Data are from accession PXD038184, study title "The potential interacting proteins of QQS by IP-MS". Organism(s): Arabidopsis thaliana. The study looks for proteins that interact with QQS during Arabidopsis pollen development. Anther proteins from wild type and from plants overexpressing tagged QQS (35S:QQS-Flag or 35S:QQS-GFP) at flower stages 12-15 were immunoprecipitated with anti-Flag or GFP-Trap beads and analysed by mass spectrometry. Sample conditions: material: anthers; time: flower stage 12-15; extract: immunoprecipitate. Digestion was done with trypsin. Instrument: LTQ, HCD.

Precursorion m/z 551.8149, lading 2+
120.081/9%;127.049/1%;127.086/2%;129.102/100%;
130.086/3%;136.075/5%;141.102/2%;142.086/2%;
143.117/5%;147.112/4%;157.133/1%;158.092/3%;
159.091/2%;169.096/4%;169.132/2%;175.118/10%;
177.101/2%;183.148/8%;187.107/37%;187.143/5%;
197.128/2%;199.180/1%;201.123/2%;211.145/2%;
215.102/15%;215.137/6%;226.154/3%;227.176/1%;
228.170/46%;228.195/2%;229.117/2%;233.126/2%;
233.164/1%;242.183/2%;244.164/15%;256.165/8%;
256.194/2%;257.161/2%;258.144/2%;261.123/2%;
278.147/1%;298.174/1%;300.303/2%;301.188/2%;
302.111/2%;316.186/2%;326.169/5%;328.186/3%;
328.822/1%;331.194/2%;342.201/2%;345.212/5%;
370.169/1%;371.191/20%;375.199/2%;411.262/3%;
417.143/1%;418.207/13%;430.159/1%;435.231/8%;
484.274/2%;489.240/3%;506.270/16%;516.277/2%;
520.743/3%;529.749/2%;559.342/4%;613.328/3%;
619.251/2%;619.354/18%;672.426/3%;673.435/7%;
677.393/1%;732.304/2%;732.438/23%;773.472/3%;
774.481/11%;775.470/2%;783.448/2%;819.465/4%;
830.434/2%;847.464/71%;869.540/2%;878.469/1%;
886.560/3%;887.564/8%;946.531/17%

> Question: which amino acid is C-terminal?
R = arginine.

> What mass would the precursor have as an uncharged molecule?
The value is 1101.615 Da, the product of (m/z − 1.00728) and 2.

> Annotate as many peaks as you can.
175.12 y1 +R
435.23 y3 +PY
506.27 y4 +A
619.35 y5 +L
732.44 y6 +L
847.46 y7 +D
946.53 y8 +V
256.17 b2 +(+57.02)-VV
371.19 b3 +D
484.27 b4 +L
158.09 y1-17
418.21 y3-17
489.24 y4-17
830.43 y7-17
129.10 a1
228.17 a2
141.10 AP-28 internal
169.10 AP internal
187.11 VD-28 internal
199.18 LL-28 internal
201.12 DL-28 internal
215.10 VD internal
227.18 LL internal
229.12 DL internal
233.13 PY-28 internal
261.12 PY internal
328.19 VDL internal
342.20 DLL internal
136.08 Imm-Y

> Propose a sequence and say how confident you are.
(+57.02)-VVDLLAPYR
Assignment confidence: 85%
Alternative assignments: none

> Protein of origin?
ATP synthase subunit beta, chloroplastic (atpB, P19366), residues 155 to 163.